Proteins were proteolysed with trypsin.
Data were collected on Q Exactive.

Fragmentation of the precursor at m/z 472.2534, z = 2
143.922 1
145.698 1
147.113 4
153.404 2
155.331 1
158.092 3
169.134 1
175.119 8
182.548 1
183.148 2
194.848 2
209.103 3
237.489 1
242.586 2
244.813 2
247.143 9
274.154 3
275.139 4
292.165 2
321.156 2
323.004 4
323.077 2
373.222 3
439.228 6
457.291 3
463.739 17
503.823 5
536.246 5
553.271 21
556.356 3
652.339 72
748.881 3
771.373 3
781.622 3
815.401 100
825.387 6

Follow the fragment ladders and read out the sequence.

Taking the precursor at m/z 472.2534 with its charge of 2+, we get a neutral mass of 942.492 Da.

y fragments, read from the C-terminus, starting with one water and one proton (19.018):
y1 175.119: +156.101 = R
y3 439.228: +264.109 = a gap that could be T + Y
y4 553.271: +114.043 = N
y5 652.339: +99.068 = V
y6 815.401: +163.062 = Y
What remains between the final y ion and the whole peptide (MH+)? 128.10 = K

Sequence with mass gaps: KYVN[264.109]R.

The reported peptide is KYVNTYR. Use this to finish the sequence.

TY accounts for the 264.109 gap (calc. 264.111).
Total: 942.492 Da calculated, 942.492 Da from the precursor.

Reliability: 99%
Peak labels: 815.40 -> y6, 652.34 -> y5, 553.27 -> y4, 463.74 -> parent-NH3++, 175.12 -> y1, 439.23 -> y3, 536.25 -> y4-NH3, 275.14 -> b2-NH3, 274.15 -> b2-H2O, 373.22 -> b3-H2O, 158.09 -> y1-NH3, 292.17 -> b2, 321.16 -> y2-NH3